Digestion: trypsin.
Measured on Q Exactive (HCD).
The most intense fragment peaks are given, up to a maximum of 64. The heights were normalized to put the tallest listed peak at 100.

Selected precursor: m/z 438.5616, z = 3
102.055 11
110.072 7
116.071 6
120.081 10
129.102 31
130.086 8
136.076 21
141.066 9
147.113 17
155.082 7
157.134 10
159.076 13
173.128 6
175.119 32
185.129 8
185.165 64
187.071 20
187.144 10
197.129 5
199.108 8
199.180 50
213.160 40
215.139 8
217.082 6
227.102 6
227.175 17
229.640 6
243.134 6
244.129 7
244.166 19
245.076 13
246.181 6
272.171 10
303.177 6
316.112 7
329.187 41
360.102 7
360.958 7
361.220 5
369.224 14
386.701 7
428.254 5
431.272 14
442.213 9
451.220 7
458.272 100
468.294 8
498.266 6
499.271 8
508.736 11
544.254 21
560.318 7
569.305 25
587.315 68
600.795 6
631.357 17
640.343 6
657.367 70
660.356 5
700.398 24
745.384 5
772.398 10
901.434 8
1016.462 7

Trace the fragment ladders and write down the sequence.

The uncharged mass of the precursor at m/z 438.5616 (3+) is 1312.663 Da.

With water plus a proton (19.018) as the starting point, the y ladder from the C-terminus reads:
y1 175.119: +156.101 = R
y2 303.177: +128.058 = Q
y3 431.272: +128.095 = K
y4 560.318: +129.046 = E
y5 657.367: +97.049 = P
y6 772.398: +115.031 = D
y7 901.434: +129.036 = E
y8 1016.462: +115.028 = D
From the last y ion to the whole peptide (MH+): 297.21 = residues left unassigned

The steps fix (297.21 Da)DEDPEKQR, where a mass stands for residues that they leave open.

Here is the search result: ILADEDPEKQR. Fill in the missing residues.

- ILA: calculated 297.205, observed 297.21
Its calculated mass is 1312.662 Da, and the precursor gives 1312.663.

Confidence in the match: 99%
Explained peaks: 175.119 [y(1)], 303.177 [y(2)], 431.272 [y(3)], 560.318 [y(4)], 657.367 [y(5)], 329.187 [y(5)++], 772.398 [y(6)], 386.701 [y(6)++], 901.434 [y(7)], 451.220 [y(7)++], 1016.462 [y(8)], 508.736 [y(8)++], 544.254 [y(9)++], 600.795 [y(10)++], 227.175 [b(2)], 640.343 [y(5)-NH3], 442.213 [y(7)-H2O++], 199.180 [a(2)], 316.112 [int. ADE], 360.102 [int. DED], 102.055 [imm. E]